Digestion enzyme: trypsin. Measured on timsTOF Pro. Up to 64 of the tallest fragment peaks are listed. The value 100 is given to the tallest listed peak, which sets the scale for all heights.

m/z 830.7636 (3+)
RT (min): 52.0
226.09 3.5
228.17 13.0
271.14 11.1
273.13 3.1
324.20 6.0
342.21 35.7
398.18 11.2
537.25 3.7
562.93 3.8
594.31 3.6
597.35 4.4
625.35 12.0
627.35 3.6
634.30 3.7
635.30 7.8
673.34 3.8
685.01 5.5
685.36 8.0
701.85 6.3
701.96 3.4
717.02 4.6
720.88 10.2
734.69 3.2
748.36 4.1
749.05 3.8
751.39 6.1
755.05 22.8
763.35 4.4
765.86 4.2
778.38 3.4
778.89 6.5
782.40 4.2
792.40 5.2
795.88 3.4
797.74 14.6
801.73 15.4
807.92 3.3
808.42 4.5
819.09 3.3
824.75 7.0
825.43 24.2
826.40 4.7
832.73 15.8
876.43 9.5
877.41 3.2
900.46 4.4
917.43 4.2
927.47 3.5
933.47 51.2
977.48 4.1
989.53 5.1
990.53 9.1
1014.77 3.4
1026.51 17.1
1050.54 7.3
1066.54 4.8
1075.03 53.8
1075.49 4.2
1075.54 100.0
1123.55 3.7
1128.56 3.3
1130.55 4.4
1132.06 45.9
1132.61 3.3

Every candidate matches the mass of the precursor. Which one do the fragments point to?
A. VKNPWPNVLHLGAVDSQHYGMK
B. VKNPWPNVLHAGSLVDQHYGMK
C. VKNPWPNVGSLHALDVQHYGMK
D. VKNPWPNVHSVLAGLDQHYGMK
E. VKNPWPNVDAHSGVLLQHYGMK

Answer E: VKNPWPNVDAHSGVLLQHYGMK.

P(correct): 99%
Marked peaks: 635.30 y5, 763.35 y6, 876.43 y7, 989.53 y8, 685.36 y12++, 720.88 y13++, 778.38 y14++, 933.47 y17++, 1026.51 y18++, 1075.03 y19++, 1132.06 y20++, 755.05 y20+++, 797.74 y21+++, 228.17 b2, 342.21 b3, 625.35 b5, 1050.54 b9, 673.34 b12++, 701.85 b13++, 751.39 b14++, 807.92 b15++, 1066.54 y19-NH3++, 1123.55 y20-NH3++, 324.20 b3-H2O, 597.35 a5, 824.75 p-H2O+++, 398.18 internal NPW, 594.31 internal PWPNV, 808.42 b15++ iso1, 1075.54 y19++ iso1